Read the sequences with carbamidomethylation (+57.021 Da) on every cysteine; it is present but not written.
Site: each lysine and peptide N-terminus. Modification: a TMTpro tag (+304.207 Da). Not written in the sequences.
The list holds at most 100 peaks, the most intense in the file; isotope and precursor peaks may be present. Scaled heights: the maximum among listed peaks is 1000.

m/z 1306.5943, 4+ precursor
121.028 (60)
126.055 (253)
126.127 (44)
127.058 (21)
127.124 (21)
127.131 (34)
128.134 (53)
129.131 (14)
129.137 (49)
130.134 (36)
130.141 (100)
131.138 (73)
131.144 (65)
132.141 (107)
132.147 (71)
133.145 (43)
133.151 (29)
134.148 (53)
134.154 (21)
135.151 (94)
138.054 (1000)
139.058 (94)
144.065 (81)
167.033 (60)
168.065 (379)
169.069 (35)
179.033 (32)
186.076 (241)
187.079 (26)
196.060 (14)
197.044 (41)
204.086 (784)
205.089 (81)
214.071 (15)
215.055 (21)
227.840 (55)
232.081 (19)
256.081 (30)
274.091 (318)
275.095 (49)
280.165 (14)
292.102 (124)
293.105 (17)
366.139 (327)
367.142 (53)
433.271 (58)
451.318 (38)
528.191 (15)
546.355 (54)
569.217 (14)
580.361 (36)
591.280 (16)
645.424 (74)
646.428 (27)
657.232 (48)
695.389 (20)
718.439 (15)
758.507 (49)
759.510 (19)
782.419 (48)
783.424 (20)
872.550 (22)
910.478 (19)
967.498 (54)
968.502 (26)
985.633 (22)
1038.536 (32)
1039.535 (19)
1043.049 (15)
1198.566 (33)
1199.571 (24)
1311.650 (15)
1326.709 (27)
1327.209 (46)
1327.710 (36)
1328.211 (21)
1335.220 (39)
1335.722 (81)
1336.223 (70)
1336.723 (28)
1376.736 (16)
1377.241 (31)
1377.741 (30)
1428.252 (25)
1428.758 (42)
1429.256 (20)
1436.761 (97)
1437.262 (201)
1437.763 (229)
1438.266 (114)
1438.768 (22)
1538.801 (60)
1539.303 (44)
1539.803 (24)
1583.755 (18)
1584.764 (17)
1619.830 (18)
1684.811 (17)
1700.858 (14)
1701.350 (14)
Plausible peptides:
1. QLVLNLTGNTLCAGGASDEK plus an N-glycan near 2554 Da; its composition is open: probable, 90%
Neutral mass: 5222.348 Da
Annotation:
- 126.127: reporter ion
- 127.124: reporter ion
- 127.131: reporter ion
- 128.134: reporter ion
- 129.131: reporter ion
- 129.137: reporter ion
- 130.134: reporter ion
- 130.141: reporter ion
- 131.138: reporter ion
- 131.144: reporter ion
- 132.141: reporter ion
- 132.147: reporter ion
- 133.145: reporter ion
- 133.151: reporter ion
- 134.148: reporter ion
- 134.154: reporter ion
- 135.151: reporter ion
- 138.054: ox HexNAc fragment
- 139.058: ox HexNAc fragment 13C
- 144.065: ox HexNAc fragment
- 168.065: ox HexNAc-2H2O
- 169.069: ox HexNAc-2H2O 13C
- 186.076: ox HexNAc-H2O
- 187.079: ox HexNAc-H2O 13C
- 204.086: ox HexNAc
- 205.089: ox HexNAc 13C
- 274.091: ox NeuAc-H2O
- 275.095: ox NeuAc-H2O 13C
- 292.102: ox NeuAc
- 293.105: ox NeuAc 13C
- 366.139: ox HexHexNAc
- 367.142: ox HexHexNAc 13C
- 433.271: b1
- 451.318: y1
- 528.191: ox Hex2HexNAc
- 546.355: b2
- 580.361: y2
- 645.424: b3
- 646.428: b3 13C
- 657.232: ox HexHexNAcNeuAc
- 695.389: y3
- 758.507: b4
- 759.510: b4 13C
- 782.419: y4
- 783.424: y4 13C
- 872.550: b5
- 910.478: y6
- 967.498: y7
- 968.502: y7 13C
- 985.633: b6
- 1038.536: y8
- 1039.535: y8 13C
- 1198.566: y9
- 1199.571: y9 13C
- 1311.650: y10
- 1335.220: Y0++
- 1335.722: Y0++ 13C
- 1336.223: Y0++ 13C2
- 1336.723: Y0++ 13C3
- 1436.761: Y1++
- 1437.262: Y1++ 13C
- 1437.763: Y1++ 13C2
- 1438.266: Y1++ 13C3
- 1583.755: y13
- 1584.764: y13 13C
- 1684.811: y14

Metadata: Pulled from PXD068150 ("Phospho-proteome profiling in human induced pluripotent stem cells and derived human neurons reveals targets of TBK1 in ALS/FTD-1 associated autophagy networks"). Sample species: Homo sapiens. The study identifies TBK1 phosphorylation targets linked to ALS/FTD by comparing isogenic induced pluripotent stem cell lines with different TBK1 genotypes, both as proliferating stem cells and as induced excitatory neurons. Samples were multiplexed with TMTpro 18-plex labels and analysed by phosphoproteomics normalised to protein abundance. Sample conditions: method: TMTpro 18-plex, Orbitrap HCD MS2. The digesting enzyme was trypsin. The spectra were recorded with HCD fragmentation.